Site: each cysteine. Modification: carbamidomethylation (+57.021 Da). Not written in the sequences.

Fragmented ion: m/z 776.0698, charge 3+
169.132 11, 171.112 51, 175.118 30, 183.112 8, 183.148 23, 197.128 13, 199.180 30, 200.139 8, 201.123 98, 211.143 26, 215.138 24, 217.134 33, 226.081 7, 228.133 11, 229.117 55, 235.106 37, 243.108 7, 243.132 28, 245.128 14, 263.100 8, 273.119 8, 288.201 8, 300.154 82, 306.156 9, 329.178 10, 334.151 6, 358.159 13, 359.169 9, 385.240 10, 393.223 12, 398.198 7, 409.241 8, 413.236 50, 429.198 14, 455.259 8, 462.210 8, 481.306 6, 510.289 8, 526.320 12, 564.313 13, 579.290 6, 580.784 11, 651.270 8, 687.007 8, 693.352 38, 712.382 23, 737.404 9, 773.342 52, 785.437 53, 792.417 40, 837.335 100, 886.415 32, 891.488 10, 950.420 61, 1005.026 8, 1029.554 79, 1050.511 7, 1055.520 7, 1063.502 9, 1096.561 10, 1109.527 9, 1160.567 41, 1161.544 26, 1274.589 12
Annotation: 175.118 -> y1 +R; 651.270 -> y5; 837.335 -> y7 +GE; 950.420 -> y8 +L; 1063.502 -> y9 +L; 580.784 -> y10++ +P; 1274.589 -> y11 +N; 171.112 -> b2 +AV; 300.154 -> b3 +E; 413.236 -> b4 +I; 526.320 -> b5 +L; 712.382 -> b7 +AD; 773.342 -> y7-CH4SO; 886.415 -> y8-CH4SO; 1096.561 -> y10-CH4SO; 385.240 -> a4; 455.259 -> int(IVQN); 510.289 -> int(PLLGE)
Best match: AVEILADIVQNPLLGEAEM(+15.99)ER
ID confidence: high
Modified residues: oxidation on M19; Chemical formula: C100H168N26O35S; Monoisotopic mass: 2325.1886 Da; Share of listed intensity explained: 38%; From protein: Mitochondrial-processing peptidase subunit beta (TRIADDRAFT_63547, B3RIC4); Precursor neutral mass: 2325.188 Da; Residues whose order the peaks leave open: A1-V2, A6-D7, I8-Q10, G15-E16, A17-E20

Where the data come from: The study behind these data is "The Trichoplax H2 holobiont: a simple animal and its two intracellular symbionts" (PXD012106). Organism: Trichoplax sp. H2. Recorded for this sample: material: whole animals. Protease: trypsin. Mass spectrometer: Q Exactive. Fragmentation method: HCD.